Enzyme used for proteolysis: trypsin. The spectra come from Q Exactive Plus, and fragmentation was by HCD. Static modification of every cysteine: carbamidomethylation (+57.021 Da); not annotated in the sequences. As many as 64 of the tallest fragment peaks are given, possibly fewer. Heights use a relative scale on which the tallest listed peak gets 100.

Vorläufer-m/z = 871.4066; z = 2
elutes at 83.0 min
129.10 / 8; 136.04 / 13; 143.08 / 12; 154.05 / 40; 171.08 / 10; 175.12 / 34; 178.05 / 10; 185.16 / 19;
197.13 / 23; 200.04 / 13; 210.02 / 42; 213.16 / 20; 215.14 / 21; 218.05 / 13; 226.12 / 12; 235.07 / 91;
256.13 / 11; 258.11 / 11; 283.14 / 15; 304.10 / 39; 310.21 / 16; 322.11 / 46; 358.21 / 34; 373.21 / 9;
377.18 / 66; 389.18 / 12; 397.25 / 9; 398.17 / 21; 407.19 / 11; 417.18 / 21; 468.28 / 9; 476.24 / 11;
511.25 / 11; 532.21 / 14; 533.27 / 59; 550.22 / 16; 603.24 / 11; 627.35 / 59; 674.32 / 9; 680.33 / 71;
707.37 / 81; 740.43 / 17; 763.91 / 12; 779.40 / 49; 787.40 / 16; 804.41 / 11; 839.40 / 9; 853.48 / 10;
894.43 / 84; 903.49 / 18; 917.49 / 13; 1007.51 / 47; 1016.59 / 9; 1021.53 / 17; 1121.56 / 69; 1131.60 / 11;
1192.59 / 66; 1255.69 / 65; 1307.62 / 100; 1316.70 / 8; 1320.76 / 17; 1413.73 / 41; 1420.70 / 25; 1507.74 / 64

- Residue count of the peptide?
  Its length is 16 residues.

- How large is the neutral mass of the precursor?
  By the relation M = (m/z − 1.00728) × 2, M is 1740.799 Da.

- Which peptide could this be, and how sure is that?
  SM[+15.9949]SLDANLDVFGVSDR
Certainty: 0.99
Other contenders: none in contention

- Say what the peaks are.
  1307.62 -> y12; 235.07 -> b2; 894.43 -> y8; 680.33 -> y6; 1121.56 -> y10; 1192.59 -> y11; 377.18 -> y3; 1507.74 -> y14; 533.27 -> y5; 779.40 -> y7; 1007.51 -> y9; 322.11 -> b3; 304.10 -> b3-H2O; 175.12 -> y1; 1420.70 -> y13; 417.18 -> b4-H2O; 550.22 -> b5; 532.21 -> b5-H2O; 258.11 -> b3-CH4SO; 476.24 -> y4; 603.24 -> b6-H2O; 171.08 -> b2-CH4SO; 839.40 -> prec-CH4SO^2

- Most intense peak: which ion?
  The peak at m/z 1307.62 belongs to y12, i.e. the last 12 residues (DANLDVFGVSDR), charge 1+.

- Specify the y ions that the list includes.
  y1, y3, y4, y5, y6, y7, y8, y9, y10, y11, y12, y13 and y14.